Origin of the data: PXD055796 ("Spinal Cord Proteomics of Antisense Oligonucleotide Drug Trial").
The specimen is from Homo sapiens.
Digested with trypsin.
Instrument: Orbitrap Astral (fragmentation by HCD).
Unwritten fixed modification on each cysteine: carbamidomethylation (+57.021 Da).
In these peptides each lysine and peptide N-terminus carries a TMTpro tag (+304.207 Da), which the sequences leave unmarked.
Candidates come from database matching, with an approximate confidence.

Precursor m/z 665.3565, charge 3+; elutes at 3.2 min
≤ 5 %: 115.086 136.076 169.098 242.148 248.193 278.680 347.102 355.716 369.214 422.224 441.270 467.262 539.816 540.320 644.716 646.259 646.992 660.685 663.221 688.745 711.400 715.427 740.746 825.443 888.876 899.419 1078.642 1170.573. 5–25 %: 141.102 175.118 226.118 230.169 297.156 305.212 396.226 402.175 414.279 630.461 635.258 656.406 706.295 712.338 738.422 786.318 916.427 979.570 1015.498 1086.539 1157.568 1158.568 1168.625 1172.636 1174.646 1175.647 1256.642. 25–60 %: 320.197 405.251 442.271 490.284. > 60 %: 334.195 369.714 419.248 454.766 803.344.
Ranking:
#1 HPQAVAAVLPAGGCGER (99%)
Elemental formula: C79[13C]7H141N25[15N]2O25S
Calculated monoisotopic mass: 1993.0488 Da
Precursor mass error: -0.6 ppm
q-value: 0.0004
Species: Homo sapiens
Order taken from the database: P2-Q3, G12-E16
Ions assigned:
* 803.344 = y(8)
* 369.714 = b(4) 2+
* 454.766 = b(6) 2+
* 419.248 = b(5) 2+
* 334.195 = b(3) 2+
* 442.271 = b(1)
* 490.284 = b(7) 2+
* 916.427 = y(9)
* 1086.539 = y(11)
* 706.295 = y(7)
* 402.175 = y(8) 2+
* 226.118 = internal-PQ
* 414.279 = a(1)
* 1015.498 = y(10)
* 175.118 = y(1)
* 305.212 = whole tag
* 297.156 = internal-PQA
* 979.570 = b(7)
* 1157.568 = y(12)
* 396.226 = internal-PQAV
* 786.318 = y(8)-NH3
* 635.258 = y(6)
* 141.102 = internal-PA-CO
* 1256.642 = y(13)
* 738.422 = b(4)
* 467.262 = internal-PQAVA
* 540.320 = b(8) 2+ iso1
* 347.102 = internal-CGE
* 242.148 = internal-AVA
* 169.098 = internal-PA
* 1078.642 = b(8)
* 539.816 = b(8) 2+